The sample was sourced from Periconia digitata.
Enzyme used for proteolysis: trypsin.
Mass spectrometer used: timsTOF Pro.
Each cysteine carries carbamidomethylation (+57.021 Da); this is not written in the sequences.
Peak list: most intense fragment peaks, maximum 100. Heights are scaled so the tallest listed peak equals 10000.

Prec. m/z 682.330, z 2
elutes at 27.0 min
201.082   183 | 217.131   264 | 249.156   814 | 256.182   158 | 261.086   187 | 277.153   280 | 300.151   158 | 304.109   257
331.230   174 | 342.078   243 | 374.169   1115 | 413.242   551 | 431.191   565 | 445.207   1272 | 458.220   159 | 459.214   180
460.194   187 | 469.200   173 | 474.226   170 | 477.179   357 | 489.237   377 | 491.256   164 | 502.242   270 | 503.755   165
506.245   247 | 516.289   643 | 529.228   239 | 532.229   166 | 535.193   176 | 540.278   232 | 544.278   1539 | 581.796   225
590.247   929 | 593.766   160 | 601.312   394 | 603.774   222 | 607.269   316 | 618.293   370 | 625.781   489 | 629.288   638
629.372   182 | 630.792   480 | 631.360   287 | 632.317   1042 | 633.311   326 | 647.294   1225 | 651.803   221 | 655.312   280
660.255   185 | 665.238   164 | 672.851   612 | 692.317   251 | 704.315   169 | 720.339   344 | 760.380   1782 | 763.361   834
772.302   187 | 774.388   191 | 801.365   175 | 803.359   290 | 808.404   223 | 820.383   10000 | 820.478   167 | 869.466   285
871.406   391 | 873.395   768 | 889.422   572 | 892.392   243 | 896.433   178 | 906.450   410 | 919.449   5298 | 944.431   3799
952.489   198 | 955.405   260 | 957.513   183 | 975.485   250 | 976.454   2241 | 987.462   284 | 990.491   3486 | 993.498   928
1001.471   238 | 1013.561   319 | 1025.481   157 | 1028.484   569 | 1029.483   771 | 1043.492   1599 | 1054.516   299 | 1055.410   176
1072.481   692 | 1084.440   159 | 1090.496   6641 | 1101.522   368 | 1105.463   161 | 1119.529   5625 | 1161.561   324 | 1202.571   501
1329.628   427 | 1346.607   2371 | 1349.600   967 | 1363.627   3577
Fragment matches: 331.23 = y3 +AIK; 632.32 = y6 +DGE; 763.36 = y7 +M; 820.38 = y8 +G; 919.45 = y9 +V; 990.49 = y10 +A; 1119.53 = y11 +E; 625.78 = y12++ +M; 374.17 = b3 +LME; 445.21 = b4 +A; 544.28 = b5 +V; 601.31 = b6 +G; 803.36 = y8-NH3; 1101.52 = y11-H2O; 300.15 = internal EAV; 431.19 = internal MEAV
Proposed sequence: LMEAVGMDGEAIK
Chance of being right: 99%
Other candidates: none close
Chemical formula: C57H98N14O20S2 | Cleavages seen: 8 of 12 | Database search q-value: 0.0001 | Protein match: PCI domain-containing protein (PDIGIT_LOCUS7693, A0A9W4UER1) | Measured neutral mass: 1362.645 Da | Stretches of unproven order: D8-E10, A11-K13